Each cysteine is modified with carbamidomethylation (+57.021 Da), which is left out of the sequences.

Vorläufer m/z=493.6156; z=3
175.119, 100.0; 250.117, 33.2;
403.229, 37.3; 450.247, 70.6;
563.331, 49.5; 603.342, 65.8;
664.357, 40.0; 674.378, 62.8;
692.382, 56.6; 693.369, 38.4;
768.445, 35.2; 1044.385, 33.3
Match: HAAGILELASLLDR
ID confidence: confident, 99%
Other possibilities: none close
Mods: none | Formula: C65H111N19O20 | Mass error: -0.2 ppm | Matched intensity: 71% | Cleavages seen: 7 of 13 | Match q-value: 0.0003 | From protein: sn-glycerol-3-phosphate import ATP-binding protein UgpC (ugpC, Q1LLP5) | Measured neutral mass: 1477.825 Da | Residues whose order the peaks leave open: H1-I5, S10-L11, L12-D13
Fragment assignments:
175.119  y1 +R
403.229  y3 +LD
603.342  y5 +SL
674.378  y6 +A
450.247  b5
563.331  b6 +L
692.382  b7 +E

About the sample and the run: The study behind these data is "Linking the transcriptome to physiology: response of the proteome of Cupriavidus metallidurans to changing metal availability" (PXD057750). The sample was obtained from Cupriavidus metallidurans CH34. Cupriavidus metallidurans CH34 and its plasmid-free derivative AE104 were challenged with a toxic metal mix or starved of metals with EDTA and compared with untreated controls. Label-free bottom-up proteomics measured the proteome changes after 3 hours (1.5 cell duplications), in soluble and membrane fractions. Sample conditions: medium: Tris-buffered mineral salt medium with sodium gluconate. Cleavage enzyme: trypsin. Spectra were recorded on Orbitrap Exploris 480 using HCD fragmentation.